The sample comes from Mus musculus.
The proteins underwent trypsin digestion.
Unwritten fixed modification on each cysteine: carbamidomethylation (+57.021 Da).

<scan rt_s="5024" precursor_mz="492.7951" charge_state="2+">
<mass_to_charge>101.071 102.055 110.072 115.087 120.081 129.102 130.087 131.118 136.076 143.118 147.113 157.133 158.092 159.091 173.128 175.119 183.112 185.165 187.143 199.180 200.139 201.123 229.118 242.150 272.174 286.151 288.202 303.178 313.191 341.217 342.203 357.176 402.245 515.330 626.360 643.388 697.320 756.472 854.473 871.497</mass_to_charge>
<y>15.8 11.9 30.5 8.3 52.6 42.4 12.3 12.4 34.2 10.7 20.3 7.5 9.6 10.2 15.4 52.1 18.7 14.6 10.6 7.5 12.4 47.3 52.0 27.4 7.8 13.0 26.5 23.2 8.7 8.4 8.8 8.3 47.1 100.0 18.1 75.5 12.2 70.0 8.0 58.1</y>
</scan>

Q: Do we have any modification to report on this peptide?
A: No.

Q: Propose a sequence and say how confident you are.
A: LDLQLVQR (confidence 0.99)

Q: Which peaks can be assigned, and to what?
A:
imm. Q	101.071
y1-NH3+	158.092
y1+	175.119
a2+	201.123
b2+	229.118
LQ internal	242.150
y2-NH3+	286.151
y2+	303.178
QLV internal	341.217
b3+	342.203
DLQ internal	357.176
y3+	402.245
y4+	515.330
y5-NH3+	626.360
y5+	643.388
y6+	756.472
y7-NH3+	854.473
y7+	871.497

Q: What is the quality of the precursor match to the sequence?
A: Compared with the calculated m/z (492.7955), the error amounts to -0.7 ppm.

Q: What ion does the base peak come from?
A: The peak at m/z 515.330 is the ion y4+, which here means the last 4 residues (LVQR), charge 1+.

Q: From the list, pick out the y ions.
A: y1, y2, y3, y4, y5, y6 and y7.

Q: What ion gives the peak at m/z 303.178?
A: mz=303.178; ion=y2+; description=the last 2 residues (QR), charge 1+